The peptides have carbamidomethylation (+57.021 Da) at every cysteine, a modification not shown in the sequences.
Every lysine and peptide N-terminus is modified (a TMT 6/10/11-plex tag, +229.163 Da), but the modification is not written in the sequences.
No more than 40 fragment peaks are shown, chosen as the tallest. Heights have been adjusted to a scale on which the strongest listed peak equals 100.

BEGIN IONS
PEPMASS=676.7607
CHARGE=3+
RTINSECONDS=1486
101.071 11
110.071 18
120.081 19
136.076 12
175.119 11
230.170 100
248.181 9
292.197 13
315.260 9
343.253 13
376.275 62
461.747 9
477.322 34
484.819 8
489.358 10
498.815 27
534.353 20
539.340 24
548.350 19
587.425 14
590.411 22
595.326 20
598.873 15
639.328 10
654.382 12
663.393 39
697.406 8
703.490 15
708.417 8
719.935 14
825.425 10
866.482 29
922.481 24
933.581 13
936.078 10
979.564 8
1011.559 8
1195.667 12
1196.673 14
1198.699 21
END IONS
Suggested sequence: KPAGPSVTELITK
Assignment confidence: 0.99
Alternative assignments: none
Mods: only the fixed ones; Molecular formula: C84[13C]12H165N18[15N]3O25; Explained intensity: 54%; Bonds covered: 8 of 12
Interpreted peaks: 230.170 (intact tag), 376.275 (y1+), 477.322 (y2+), 498.815 (b6++), 539.340 (b7-H2O++), 548.350 (b7++), 587.425 (b1+), 590.411 (y3+), 598.873 (b8++), 654.382 (b9-H2O++), 663.393 (b9++), 703.490 (y4+), 719.935 (b10++), 933.581 (y6+)
Further peaks fit a co-eluting peptide: TYTITGLQPGNDYK (3+), giving 595.326 (b3+), 708.417 (b4+), 825.425 (y5+), 866.482 (b6+), 922.481 (y6+), 979.564 (b7+)

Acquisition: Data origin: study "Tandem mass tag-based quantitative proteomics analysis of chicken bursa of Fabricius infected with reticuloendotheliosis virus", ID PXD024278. The sample was sourced from Gallus gallus. The digestion used trypsin. Fragmentation was carried out by HCD, with Q Exactive Plus as the instrument.